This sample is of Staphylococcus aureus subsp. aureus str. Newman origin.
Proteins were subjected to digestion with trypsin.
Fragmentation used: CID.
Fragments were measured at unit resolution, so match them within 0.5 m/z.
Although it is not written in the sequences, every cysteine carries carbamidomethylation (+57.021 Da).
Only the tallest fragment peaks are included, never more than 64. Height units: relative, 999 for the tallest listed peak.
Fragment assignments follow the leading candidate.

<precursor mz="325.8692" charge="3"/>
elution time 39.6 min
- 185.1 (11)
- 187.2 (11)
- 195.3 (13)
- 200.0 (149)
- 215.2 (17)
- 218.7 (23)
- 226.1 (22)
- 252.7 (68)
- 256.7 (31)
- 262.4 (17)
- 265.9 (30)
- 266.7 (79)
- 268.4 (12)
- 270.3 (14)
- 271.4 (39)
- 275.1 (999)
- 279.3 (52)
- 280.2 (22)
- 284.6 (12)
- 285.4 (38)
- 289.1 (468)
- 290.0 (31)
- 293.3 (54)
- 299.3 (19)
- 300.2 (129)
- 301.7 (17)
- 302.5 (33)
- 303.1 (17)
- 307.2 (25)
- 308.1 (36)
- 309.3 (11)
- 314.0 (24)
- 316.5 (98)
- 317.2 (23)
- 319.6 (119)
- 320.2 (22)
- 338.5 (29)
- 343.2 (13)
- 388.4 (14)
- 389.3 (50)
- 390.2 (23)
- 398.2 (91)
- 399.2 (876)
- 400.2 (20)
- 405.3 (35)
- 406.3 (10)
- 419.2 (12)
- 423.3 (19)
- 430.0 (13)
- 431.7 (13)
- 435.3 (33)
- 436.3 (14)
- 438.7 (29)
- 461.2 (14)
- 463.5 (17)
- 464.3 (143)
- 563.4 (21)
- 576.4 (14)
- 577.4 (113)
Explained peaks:
y2 +DR(+10): 300.2
y3 +V: 399.2
y3(2+): 200.0
y4(2+) +I: 256.7
b4: 464.3
b5 +I: 577.4
b5(2+): 289.1
y3 13C: 400.2
Possible sequences:
1. VK(+8)DIIVDR(+10) [90%]
Modifications: a heavy SILAC label on K2 and a heavy SILAC label on R8 | Theoretical neutral mass: 974.5879 Da | Explained intensity: 44% | Bond coverage: 3 of 7 | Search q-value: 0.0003 | Protein: Acyl carrier protein (acpP, A6QGD2) | Position in protein: 7-14 | Protein's organism: Staphylococcus aureus | Precursor neutral mass: 974.586 Da